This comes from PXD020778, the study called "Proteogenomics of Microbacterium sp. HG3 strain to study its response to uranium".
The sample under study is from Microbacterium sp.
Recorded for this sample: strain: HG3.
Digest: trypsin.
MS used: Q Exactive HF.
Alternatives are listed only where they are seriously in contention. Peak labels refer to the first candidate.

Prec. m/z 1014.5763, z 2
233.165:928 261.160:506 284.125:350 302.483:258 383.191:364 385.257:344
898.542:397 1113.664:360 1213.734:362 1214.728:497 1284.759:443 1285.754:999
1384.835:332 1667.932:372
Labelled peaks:
y3 +LPR	385.257
y8	898.542
y11 +TTI	1213.734
y12 +A	1284.759
b2 +FI	261.160
a2	233.165
int. PDA	284.125
y11 isotope	1214.728
Rank 1: FITPDAVATTILTALDLPR, probability 90%
PTMs: none; Explained intensity: 59%; Bonds covered: 5 of 18; Residues the ladder does not order: F1-I2, T3-V7, T9-I11, L12-D16, L17-R19